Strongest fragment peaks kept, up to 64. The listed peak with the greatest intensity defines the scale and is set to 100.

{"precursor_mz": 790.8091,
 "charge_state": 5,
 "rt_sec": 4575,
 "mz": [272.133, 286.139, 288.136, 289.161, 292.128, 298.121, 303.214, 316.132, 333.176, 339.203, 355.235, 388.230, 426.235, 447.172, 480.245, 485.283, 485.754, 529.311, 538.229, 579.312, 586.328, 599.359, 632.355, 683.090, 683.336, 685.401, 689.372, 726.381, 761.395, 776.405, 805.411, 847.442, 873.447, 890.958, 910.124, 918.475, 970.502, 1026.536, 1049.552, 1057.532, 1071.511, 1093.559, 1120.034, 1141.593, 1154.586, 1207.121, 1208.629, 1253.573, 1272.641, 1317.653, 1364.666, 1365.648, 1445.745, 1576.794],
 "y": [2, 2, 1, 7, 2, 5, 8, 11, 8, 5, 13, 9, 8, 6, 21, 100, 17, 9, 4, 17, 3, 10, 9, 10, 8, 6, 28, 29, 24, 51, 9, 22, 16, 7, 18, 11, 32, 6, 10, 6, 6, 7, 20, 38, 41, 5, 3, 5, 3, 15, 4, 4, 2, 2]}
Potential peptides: {"ILQLMPQLSPTPSMMPSPNSHAAGFKGFGLEGVPEKR": 0.90}
PTMs: none
Monoisotopic mass: 3949.0053 Da
Intensity explained: 28%
Bonds covered: 11 of 36
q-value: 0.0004
Stretches of unproven order: I1-Q3, L4-M5, P6-T11, P12-S13, P16-S17, P18-F25, K26-E31, G32-V33, P34-E35, K36-R37
Annotation:
286.139,int. SPT
298.121,int. PSM-H2O
303.214,y2
316.132,int. PSM
339.203,int. PQL
355.235,b3
426.235,int. PQLS
447.172,int. PSMM
529.311,y4
599.359,b5
685.401,y6
761.395,y22+++
910.124,y26+++
1049.552,y20++
1141.593,y22++
1207.121,y23++
1272.641,y24++
1317.653,b25++
1364.666,y26++

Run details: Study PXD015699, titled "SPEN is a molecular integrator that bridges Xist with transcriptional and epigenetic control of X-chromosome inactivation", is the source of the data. The sample was taken from Mus musculus. Recorded for this sample: material: nuclear extract; extract: GFP-trap immunoprecipitate. Proteins were cut into peptides with trypsin. Fragmentation was carried out by HCD, with Q Exactive HF-X as the instrument.